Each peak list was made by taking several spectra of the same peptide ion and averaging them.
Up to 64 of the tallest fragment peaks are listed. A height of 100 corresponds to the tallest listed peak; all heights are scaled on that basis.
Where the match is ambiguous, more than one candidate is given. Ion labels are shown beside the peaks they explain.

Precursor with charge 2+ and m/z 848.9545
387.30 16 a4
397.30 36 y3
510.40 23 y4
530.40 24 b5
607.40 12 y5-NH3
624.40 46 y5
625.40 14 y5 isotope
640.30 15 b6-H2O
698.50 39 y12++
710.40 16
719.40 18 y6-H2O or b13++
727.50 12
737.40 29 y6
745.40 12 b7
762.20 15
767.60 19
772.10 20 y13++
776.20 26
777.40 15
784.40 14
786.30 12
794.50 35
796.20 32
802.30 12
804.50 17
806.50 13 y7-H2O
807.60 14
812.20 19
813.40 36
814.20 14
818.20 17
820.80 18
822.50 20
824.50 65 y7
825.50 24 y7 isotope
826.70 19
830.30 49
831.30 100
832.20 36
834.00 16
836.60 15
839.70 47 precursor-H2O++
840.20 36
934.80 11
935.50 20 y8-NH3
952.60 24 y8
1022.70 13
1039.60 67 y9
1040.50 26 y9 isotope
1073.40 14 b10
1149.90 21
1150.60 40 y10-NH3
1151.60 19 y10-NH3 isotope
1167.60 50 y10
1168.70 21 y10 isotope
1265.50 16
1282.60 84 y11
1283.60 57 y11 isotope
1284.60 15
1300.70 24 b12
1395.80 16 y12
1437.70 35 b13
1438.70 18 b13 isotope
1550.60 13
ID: GPFIDQSQSLNIHLK (0.99)
Mods: none
Calculated mass: 1695.8944 Da
Share of listed intensity explained: 57%
Bonds covered: 12 of 14
From protein: Ribonucleoside-diphosphate reductase large chain (cdc22, P36602)
Species: Schizosaccharomyces pombe

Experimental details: Species: Schizosaccharomyces pombe. The peptide ions were fragmented by CID. Fragment masses are of low resolution, good to about 0.5 m/z.